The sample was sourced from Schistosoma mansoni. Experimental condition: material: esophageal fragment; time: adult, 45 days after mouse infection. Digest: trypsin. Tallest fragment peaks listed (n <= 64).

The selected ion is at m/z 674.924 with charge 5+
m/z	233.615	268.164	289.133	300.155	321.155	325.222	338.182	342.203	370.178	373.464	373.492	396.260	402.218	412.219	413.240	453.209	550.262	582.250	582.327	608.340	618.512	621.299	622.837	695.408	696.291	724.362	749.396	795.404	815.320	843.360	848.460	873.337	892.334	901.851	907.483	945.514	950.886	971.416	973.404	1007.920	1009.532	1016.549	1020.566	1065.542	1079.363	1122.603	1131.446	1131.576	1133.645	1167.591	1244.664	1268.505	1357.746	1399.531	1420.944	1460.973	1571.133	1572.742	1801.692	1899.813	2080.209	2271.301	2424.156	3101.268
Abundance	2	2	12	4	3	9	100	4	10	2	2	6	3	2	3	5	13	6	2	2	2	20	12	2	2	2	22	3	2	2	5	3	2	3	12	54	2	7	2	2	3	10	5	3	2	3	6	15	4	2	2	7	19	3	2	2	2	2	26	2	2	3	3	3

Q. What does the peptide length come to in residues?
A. A total of 29 residues.

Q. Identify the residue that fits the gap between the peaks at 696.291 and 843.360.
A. For a gap of 147.069, the match is phenylalanine (F), with residue mass 147.068.

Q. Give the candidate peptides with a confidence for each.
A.
#1 SIDHENFQC[+57.0215]HMTEDGVLILDAPVKAPDYR - secure

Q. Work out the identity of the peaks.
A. internal APV at 268.164 | internal LDA at 300.155 | y2-NH3 at 321.155 | internal PVK at 325.222 | y2 at 338.182 | internal ILD at 342.203 | internal APVK at 396.260 | internal KAPD at 412.219 | internal ILDA at 413.240 | b4 at 453.209 | y4 at 550.262 | b5 at 582.250 | internal PVKAPD at 608.340 | y5 at 621.299 | y11++ at 622.837 | b6 at 696.291 | y6 at 749.396 | b13++ at 815.320 | b7 at 843.360 | y7 at 848.460 | b15-H2O++ at 892.334 | y8 at 945.514 | b16++ at 950.886 | b8 at 971.416 | y9 at 1016.549 | b9 at 1131.446 | y10 at 1131.576 | y11 at 1244.664 | b10 at 1268.505 | y12 at 1357.746 | b11 at 1399.531 | b15 at 1801.692

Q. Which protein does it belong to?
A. Putative heat shock protein (G4V8X9), residues 309 to 337.

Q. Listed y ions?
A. y2, y4, y5, y6, y7, y8, y9, y10, y11 and y12.

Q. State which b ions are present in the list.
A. b4, b5, b6, b7, b8, b9, b10, b11, b13, b15 and b16.

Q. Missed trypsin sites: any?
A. The chain stayed uncut after K24, which makes 1.